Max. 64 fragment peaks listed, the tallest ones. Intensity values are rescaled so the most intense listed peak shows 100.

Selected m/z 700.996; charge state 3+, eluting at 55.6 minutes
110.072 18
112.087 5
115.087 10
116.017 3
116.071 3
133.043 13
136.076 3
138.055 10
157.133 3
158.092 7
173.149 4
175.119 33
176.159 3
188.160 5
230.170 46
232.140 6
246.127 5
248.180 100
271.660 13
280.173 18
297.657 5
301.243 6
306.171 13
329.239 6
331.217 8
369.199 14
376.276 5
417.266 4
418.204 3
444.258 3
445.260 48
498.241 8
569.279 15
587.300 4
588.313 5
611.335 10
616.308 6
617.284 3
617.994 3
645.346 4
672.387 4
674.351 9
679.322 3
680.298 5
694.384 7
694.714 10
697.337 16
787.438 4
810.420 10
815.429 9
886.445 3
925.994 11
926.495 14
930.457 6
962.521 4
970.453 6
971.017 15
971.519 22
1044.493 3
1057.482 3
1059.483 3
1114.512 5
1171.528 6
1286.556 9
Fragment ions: 175.119 is y(1) +R, 369.199 is y(3) +GH, 498.241 is y(4) +E, 569.279 is y(5) +A, 697.337 is y(6) +Q, 810.420 is y(7) +L, 970.453 is y(8) +C[Carbamidomethyl], 1057.482 is y(9) +S, 1114.512 is y(10) +G, 1171.528 is y(11) +G, 1286.556 is y(12) +N[Deamidated], 331.217 is b(1) +[TMT6plex]-T, 445.260 is b(2) +N, 815.429 is b(5) +PC[Carbamidomethyl]L, 930.457 is b(6) +N[Deamidated], 1044.493 is b(8) +GG, 158.092 is y(1)-NH3, 679.322 is y(6)-H2O, 417.266 is a(2), 787.438 is a(5), 110.072 is H immonium, 112.087 is R-NH3 immonium, 133.043 is C(cam) immonium, 230.170 is intact tag
Putative peptide: [TMT6plex]-TNPC[Carbamidomethyl]LN[Deamidated]GGSC[Carbamidomethyl]LQAEGHR - confident
PTMs: a TMT 6/10/11-plex tag on the N-terminus, carbamidomethylation on C4, deamidation on N6 and carbamidomethylation on C10; Molecular formula: C81[13C]4H138N27[15N]O30S2; Matched intensity: 45%; Bond coverage: 13 of 16; Protein: Coagulation factor XII (F12, P98140); Position in protein: 180-196; Order not fixed by the main ion series: P3-L5, G15-H16

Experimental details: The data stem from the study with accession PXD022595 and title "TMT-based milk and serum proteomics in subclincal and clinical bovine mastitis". The material is from Bos taurus. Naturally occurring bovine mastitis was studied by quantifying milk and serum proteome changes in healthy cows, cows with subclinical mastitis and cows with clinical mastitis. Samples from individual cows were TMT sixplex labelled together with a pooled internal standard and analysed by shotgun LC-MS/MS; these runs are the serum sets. BCA protein assay; 35 µg protein reduced (DTT), alkylated (IAA), acetone-precipitated, trypsin-digested; TMT sixplex labelling with pooled internal standard; DDA LC-MS/MS on Q Exactive. Experimental condition: material: serum. Digestion enzyme: trypsin. The experiment used Q Exactive as its mass spectrometer.